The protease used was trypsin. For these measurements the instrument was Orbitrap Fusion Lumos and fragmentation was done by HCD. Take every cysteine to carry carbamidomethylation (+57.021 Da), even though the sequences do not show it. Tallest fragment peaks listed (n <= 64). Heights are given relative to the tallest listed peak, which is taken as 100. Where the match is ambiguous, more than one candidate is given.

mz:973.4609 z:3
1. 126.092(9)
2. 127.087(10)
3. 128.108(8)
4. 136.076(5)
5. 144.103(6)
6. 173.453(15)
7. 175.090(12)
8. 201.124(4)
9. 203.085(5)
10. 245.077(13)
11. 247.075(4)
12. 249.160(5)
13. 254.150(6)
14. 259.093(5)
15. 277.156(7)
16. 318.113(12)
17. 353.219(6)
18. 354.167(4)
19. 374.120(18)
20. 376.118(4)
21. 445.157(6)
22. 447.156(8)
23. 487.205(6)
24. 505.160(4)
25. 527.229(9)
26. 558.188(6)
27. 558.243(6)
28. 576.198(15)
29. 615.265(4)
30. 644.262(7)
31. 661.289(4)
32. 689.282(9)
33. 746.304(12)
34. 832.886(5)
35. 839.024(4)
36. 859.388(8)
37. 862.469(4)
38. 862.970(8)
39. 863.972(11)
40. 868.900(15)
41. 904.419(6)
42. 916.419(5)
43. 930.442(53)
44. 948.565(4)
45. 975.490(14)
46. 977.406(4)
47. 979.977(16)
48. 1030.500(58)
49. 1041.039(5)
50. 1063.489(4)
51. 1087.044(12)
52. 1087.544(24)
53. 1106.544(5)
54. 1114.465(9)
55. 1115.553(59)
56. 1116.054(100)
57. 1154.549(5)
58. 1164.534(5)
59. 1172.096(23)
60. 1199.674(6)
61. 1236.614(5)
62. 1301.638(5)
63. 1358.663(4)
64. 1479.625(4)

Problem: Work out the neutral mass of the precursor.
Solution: Mass (neutral) 2917.361 Da, computed as (m/z − 1.00728) × 3.

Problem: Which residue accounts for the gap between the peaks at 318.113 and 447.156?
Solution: The residue mass of glutamate (E) is 129.043, which matches the gap of 129.043.

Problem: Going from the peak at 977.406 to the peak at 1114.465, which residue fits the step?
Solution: The gap equals 137.059 and corresponds to histidine (H), which has a residue mass of 137.059.

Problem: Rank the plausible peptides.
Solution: AMDEELGITVPVALHLDHGTYEGCYK
Estimated probability: 0.99

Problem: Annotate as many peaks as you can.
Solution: {"527.229": "y4", "977.406": "y8", "1114.465": "y9", "1479.625": "y12", "930.442": "y16++", "979.977": "y17++", "1030.500": "y18++", "1087.044": "y19++", "1115.553": "y20++", "1172.096": "y21++", "1236.614": "y22++", "1358.663": "y24++", "203.085": "b2", "318.113": "b3", "447.156": "b4", "576.198": "b5", "689.282": "b6", "746.304": "b7", "859.388": "b8", "1106.544": "y20-H2O++", "558.188": "b5-H2O", "175.090": "a2", "661.289": "a6", "201.124": "int. TV", "245.077": "int. DE", "247.075": "int. MD", "259.093": "int. EE", "374.120": "int. DEE", "376.118": "int. MDE", "487.205": "int. DEEL", "505.160": "int. MDEE", "136.076": "imm(Y)", "1087.544": "y19++ isotope", "1116.054": "y20++ isotope"}

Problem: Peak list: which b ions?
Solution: b2, b3, b4, b5, b6, b7 and b8.